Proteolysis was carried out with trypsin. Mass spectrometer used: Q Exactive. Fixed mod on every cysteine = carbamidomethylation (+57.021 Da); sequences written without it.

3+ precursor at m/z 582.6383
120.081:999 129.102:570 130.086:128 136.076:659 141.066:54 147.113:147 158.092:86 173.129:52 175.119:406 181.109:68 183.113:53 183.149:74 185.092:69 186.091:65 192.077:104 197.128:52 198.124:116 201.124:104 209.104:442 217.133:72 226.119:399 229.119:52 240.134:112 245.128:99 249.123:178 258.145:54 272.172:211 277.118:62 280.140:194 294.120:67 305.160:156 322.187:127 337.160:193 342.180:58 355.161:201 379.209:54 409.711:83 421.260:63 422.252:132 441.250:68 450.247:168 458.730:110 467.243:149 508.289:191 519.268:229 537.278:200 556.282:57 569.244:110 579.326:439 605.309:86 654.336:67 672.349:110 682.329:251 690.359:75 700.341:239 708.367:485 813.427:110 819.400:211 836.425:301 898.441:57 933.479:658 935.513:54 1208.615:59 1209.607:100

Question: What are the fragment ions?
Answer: y1 (175.119) | y2 (322.187) | y3 (421.260) | y4 (508.289) | y5 (579.326) | y6 (708.367) | y7 (836.425) | y8 (933.479) | y8++ (467.243) | b2 (209.104) | b3 (280.140) | b4 (337.160) | b5 (450.247) | b6 (537.278) | b7 (700.341) | b8 (813.427) | y1-NH3 (158.092) | y2-NH3 (305.160) | y6-H2O (690.359) | y7-NH3 (819.400) | y7-H2O++ (409.711) | y8-NH3++ (458.730) | b6-H2O (519.268) | b7-H2O (682.329) | a2 (181.109) | a5 (422.252) | a7 (672.349) | int IS-CO (173.129) | int IS-H2O (183.113) | int PQ-CO (198.124) | int IS (201.124) | int PQ (226.119) | int GIS-H2O (240.134) | int GIS (258.145) | int PQE (355.161) | int HAGI (379.209) | imm(F) (120.081) | imm(Y) (136.076)

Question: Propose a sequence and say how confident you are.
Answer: AHAGISYLPQEASVFR, 99%

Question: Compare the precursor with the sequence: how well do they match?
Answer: By calculation the m/z is 582.6372, which means an error of +1.9 ppm.

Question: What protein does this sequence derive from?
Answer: ABC transporter, ATP-binding protein (TDE_0644, Q73Q00), residues 80 to 95.

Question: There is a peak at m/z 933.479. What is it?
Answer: At m/z 933.479 the ion is y8, which denotes the last 8 residues (PQEASVFR), charge 1+.

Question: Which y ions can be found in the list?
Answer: y1, y2, y3, y4, y5, y6, y7 and y8.